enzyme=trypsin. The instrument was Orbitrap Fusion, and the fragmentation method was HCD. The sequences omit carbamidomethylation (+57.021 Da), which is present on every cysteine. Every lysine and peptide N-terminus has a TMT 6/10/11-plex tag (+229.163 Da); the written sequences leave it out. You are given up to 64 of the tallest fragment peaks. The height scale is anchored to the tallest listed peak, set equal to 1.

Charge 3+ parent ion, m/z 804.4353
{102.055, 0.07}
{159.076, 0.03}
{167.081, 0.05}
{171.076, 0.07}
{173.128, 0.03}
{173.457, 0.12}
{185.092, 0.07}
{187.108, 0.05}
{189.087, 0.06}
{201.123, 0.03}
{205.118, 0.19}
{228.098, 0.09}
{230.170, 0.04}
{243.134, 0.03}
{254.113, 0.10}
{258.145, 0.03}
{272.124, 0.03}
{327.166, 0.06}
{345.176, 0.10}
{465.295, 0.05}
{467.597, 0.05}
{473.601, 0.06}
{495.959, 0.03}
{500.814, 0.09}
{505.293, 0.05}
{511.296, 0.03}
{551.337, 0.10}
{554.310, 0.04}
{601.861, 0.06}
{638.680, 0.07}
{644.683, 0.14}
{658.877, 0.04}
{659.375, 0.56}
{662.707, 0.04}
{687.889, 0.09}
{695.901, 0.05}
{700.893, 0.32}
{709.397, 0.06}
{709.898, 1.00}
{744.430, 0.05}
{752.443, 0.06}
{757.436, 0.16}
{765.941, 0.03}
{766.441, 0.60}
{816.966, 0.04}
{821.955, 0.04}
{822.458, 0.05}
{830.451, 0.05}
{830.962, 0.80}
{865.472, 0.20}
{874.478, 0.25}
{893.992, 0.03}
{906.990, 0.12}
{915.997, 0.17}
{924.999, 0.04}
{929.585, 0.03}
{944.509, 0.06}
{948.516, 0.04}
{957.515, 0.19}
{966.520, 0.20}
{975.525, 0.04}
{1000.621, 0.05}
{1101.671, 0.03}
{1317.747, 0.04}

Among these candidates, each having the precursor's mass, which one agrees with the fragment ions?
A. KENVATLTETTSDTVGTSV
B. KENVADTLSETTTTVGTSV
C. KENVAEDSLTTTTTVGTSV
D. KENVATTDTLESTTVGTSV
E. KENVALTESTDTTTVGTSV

Result: D, KENVATTDTLESTTVGTSV.

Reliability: 99%
Explained peaks: 205.118: y_2; 929.585: b_4; 465.295: b_4++; 1000.621: b_5; 500.814: b_5++; 1101.671: b_6; 551.337: b_6++; 601.861: b_7++; 1317.747: b_8; 659.375: b_8++; 709.898: b_9++; 766.441: b_10++; 830.962: b_11++; 874.478: b_12++; 924.999: b_13++; 975.525: b_14++; 187.108: y_2-H2O; 345.176: y_4-H2O; 700.893: b_9-H2O++; 757.436: b_10-H2O++; 821.955: b_11-H2O++; 865.472: b_12-H2O++; 915.997: b_13-H2O++; 966.520: b_14-H2O++; 159.076: int GT; 171.076: int ST-H2O; 173.128: int TV-CO; 189.087: int ST; 201.123: int TV; 243.134: int LE; 258.145: int TVG; 102.055: imm E; 230.170: intact tag; 822.458: b_11-H2O++ M+1